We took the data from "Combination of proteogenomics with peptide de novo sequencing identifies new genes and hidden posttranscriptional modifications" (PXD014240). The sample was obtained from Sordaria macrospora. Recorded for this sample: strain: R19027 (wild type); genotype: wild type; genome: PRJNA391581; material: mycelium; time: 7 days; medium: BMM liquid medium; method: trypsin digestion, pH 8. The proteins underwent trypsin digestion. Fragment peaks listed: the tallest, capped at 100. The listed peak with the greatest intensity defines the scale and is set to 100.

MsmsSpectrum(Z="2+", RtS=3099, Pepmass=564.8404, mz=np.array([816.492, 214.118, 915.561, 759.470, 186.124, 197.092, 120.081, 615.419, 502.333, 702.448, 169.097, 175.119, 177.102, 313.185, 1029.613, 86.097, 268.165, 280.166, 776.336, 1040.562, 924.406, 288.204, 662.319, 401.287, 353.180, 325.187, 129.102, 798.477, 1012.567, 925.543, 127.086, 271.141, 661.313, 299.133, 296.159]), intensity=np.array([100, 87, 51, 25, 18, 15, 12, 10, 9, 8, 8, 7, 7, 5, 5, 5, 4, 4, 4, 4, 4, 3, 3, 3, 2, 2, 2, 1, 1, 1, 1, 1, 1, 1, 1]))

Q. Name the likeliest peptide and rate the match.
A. VNVGGSITLLR
Match confidence: 99%
Other candidates: n/a

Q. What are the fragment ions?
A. L/I immonium = 86.097 | y1 = 175.119 | a2 = 186.124 | b2-NH3 = 197.092 | b2 = 214.118 | NVG internal = 271.141 | y2 = 288.204 | b3-NH3 = 296.159 | b3 = 313.185 | b4-NH3 = 353.180 | y3 = 401.287 | y4 = 502.333 | y5 = 615.419 | y6 = 702.448 | y7 = 759.470 | y8-H2O = 798.477 | y8 = 816.492 | y9 = 915.561 | y10 = 1029.613

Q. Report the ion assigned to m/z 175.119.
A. You are looking at y1 at m/z 175.119, which corresponds to the last residue (R), charge 1+.

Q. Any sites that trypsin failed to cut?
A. No site was missed.

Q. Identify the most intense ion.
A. m/z 816.492 is y8: the last 8 residues (GGSITLLR), charge 1+.

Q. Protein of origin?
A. UDP-glucose 4-epimerase (SMACR_01166, A0A8S8ZHJ5), residues 103 to 113.